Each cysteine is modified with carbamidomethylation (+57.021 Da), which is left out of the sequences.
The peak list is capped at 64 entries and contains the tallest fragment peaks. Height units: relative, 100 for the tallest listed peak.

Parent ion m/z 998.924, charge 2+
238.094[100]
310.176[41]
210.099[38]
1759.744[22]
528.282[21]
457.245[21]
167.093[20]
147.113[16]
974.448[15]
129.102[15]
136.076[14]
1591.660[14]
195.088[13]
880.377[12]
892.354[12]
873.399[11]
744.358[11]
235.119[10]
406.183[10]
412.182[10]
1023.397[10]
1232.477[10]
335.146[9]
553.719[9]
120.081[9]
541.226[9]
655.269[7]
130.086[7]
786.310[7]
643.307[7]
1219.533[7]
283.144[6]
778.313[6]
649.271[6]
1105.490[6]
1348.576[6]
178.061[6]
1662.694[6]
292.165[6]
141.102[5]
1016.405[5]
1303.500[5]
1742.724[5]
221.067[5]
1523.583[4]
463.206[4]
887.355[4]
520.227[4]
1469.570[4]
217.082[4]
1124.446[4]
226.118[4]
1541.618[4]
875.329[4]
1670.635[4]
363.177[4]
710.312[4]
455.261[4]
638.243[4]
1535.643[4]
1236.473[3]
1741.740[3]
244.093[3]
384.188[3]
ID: (+43.01)-GHPAGGEENMTETDAFYK - near certain, 99%
Formula: C84H121N23O32S | Cleavages seen: 16 of 17 | Protein match: Caspase-6 (CASP6, P55212) | Organism: Homo sapiens | Neutral mass: 1995.833 Da
Peak labels:
| m/z | ion |
|---|---|
| 238.094 | b2 |
| 310.176 | y2 |
| 210.099 | a2 |
| 1759.744 | y16 |
| 528.282 | y4 |
| 457.245 | y3 |
| 147.113 | y1 |
| 974.448 | y8 |
| 129.102 | y1-H2O |
| 136.076 | immonium Y |
| 1591.660 | y14 |
| 880.377 | y16²⁺ |
| 892.354 | b9 |
| 873.399 | y7 |
| 744.358 | y6 |
| 235.119 | internal HP |
| 406.183 | b4 |
| 412.182 | internal PAGGE |
| 1023.397 | b10 |
| 335.146 | b3 |
| 553.719 | b11-H2O²⁺ |
| 120.081 | immonium F |
| 541.226 | internal PAGGEE |
| 130.086 | y1-NH3 |
| 643.307 | y5 |
| 1219.533 | y10 |
| 778.313 | b8 |
| 649.271 | b7 |
| 1105.490 | y9 |
| 1348.576 | y11 |
| 1662.694 | y15 |
| 292.165 | y2-H2O |
| 1742.724 | y16-NH3 |
| 1523.583 | b15-NH3 |
| 463.206 | b5 |
| 520.227 | b6 |
| 1469.570 | b14 |
| 217.082 | internal TD |
| 1124.446 | b11 |
| 226.118 | internal PAG |
| 875.329 | b9-NH3 |
| 1670.635 | b16-NH3 |
| 363.177 | internal HPAG |
| 1741.740 | y16-H2O |
| 244.093 | internal EN |

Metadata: The sample derives from Homo sapiens. Recorded for this sample: clinical group: histologically normal; time: adult; material: CD4+ T cells; extract: basic reversed-phase peptide fractionation; method: basic reversed-phase fractionation, LTQ Orbitrap Elite; fraction: 10. Protease: trypsin. Fragmentation was carried out by HCD.